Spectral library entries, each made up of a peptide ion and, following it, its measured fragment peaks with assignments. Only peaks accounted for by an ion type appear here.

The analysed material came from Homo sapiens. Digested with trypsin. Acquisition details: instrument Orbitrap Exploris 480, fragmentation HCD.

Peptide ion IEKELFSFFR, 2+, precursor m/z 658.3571
mz[120.081]=48 = imm F
mz[175.119]=28 = y1+
mz[215.139]=36 = a2+
mz[233.166]=10 = int. LF-CO
mz[240.135]=41 = int. EK-H2O
mz[243.134]=20 = b2+
mz[258.144]=12 = int. EK
mz[261.161]=10 = int. LF
mz[369.175]=9 = int. EKE-H2O
mz[371.229]=6 = b3+
mz[387.187]=7 = int. EKE
mz[469.254]=5 = y3+
mz[482.263]=9 = b4-H2O+
mz[500.272]=19 = b4+
mz[518.294]=5 = int. KELF
mz[528.779]=7 = y8-NH3++
mz[537.294]=31 = y8++
mz[556.286]=27 = y4+
mz[592.811]=6 = y9-H2O++
mz[601.815]=5 = y9++
mz[703.356]=56 = y5+
mz[816.440]=79 = y6+
mz[927.476]=8 = y7-H2O+
mz[945.484]=100 = y7+
mz[1073.579]=50 = y8+
mz[1202.616]=18 = y9+
Conf.: 99%

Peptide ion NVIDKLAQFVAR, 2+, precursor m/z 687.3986
mz[120.081]=13 = imm F
mz[158.093]=2 = y1-NH3+
mz[175.119]=15 = y1+
mz[186.124]=100 = a2+
mz[214.119]=71 = b2+
mz[244.130]=10 = int. DK
mz[246.157]=5 = y2+
mz[327.203]=12 = b3+
mz[345.225]=4 = y3+
mz[347.175]=2 = int. AQF
mz[357.217]=6 = int. IDK
mz[442.231]=4 = b4+
mz[466.788]=12 = y8++
mz[470.301]=6 = int. IDKL
mz[492.294]=9 = y4+
mz[524.298]=10 = y9++
mz[570.331]=3 = b5+
mz[580.843]=21 = y10++
mz[620.353]=17 = y5+
mz[665.401]=5 = b6-H2O+
mz[683.409]=8 = b6+
mz[691.389]=65 = y6+
mz[754.450]=2 = b7+
mz[804.473]=58 = y7+
mz[932.568]=35 = y8+
mz[1047.596]=81 = y9+
mz[1143.648]=3 = y10-NH3+
mz[1160.679]=58 = y10+
Conf.: 99%

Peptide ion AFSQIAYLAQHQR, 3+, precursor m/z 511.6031
mz[120.081]=100 = imm F
mz[136.076]=30 = imm Y
mz[175.119]=18 = y1+
mz[191.118]=45 = a2+
mz[207.113]=8 = int. FS-CO
mz[216.098]=33 = int. SQ
mz[219.112]=9 = b2+
mz[235.107]=6 = int. FS
mz[249.160]=10 = int. YL-CO
mz[277.155]=5 = int. YL
mz[303.177]=6 = y2+
mz[329.183]=7 = int. SQI
mz[348.192]=6 = int. IAY
mz[376.714]=5 = y6++
mz[440.238]=9 = y3+
mz[458.250]=5 = y7++
mz[493.760]=6 = y8++
mz[550.301]=5 = y9++
mz[568.296]=10 = y4+
mz[639.332]=29 = y5+
mz[752.415]=22 = y6+
mz[915.478]=19 = y7+
mz[986.518]=22 = y8+
mz[1099.605]=9 = y9+
Conf.: 99%

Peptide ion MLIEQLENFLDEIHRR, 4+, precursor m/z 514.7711
mz[120.081]=50 = imm F
mz[175.119]=35 = y1+
mz[199.180]=13 = int. LI-CO
mz[215.139]=15 = int. IE-CO
mz[217.137]=51 = a2+
mz[226.083]=5 = int. EN-H2O
mz[227.177]=6 = int. LI
mz[234.124]=17 = int. NF-CO
mz[240.098]=8 = int. EQ-H2O
mz[243.134]=21 = int. IE
mz[244.093]=6 = int. EN
mz[245.132]=49 = b2+
mz[258.108]=8 = int. EQ
mz[262.120]=6 = int. NF
mz[291.185]=11 = y4++
mz[346.702]=8 = y5-H2O++
mz[355.706]=59 = y5++
mz[358.216]=18 = b3+
mz[371.191]=15 = int. IEQ
mz[404.708]=7 = y6-NH3++
mz[413.220]=42 = y6++
mz[451.253]=8 = y3-NH3+
mz[461.251]=5 = y7-NH3++
mz[469.249]=5 = b4-H2O+
mz[469.762]=46 = y7++
mz[487.258]=17 = b4+
mz[543.296]=44 = y8++
mz[591.804]=25 = y9-NH3++
mz[600.317]=100 = y9++
mz[615.315]=20 = b5+
mz[655.836]=22 = y10-H2O++
mz[656.330]=31 = y10-NH3++
mz[664.837]=51 = y10++
mz[693.379]=7 = y5-NH3+
mz[710.406]=9 = y5+
mz[712.866]=5 = y11-NH3++
mz[721.378]=15 = y11++
mz[728.396]=7 = b6+
mz[785.412]=10 = y12++
mz[808.406]=16 = y6-NH3+
mz[840.919]=6 = y13-H2O++
mz[849.931]=11 = y13++
mz[921.490]=6 = y7-NH3+
Conf.: 99%

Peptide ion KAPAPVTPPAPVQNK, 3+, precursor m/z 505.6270
mz[129.102]=100 = y1-H2O+
mz[130.086]=23 = y1-NH3+
mz[147.113]=29 = y1+
mz[176.107]=33 = b4-NH3++
mz[233.142]=15 = b5++
mz[368.232]=20 = b4+
mz[377.218]=19 = y7++
mz[425.744]=57 = y8++
mz[564.351]=17 = b6+
mz[585.337]=46 = y5+
mz[753.427]=45 = y7+
Conf.: 99%

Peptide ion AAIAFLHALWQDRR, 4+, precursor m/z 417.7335
mz[120.080]=100 = imm F
mz[143.082]=26 = b2+
mz[157.134]=67 = int. AI-CO
mz[175.120]=58 = y1+
mz[185.128]=87 = int. AI
mz[331.219]=28 = y2+
mz[361.191]=41 = y8+++
mz[471.588]=26 = y11+++
mz[472.750]=33 = y7++
mz[541.285]=62 = y8++
mz[597.825]=53 = y9++
mz[671.361]=29 = y10++
mz[706.880]=48 = y11++
Conf.: 99%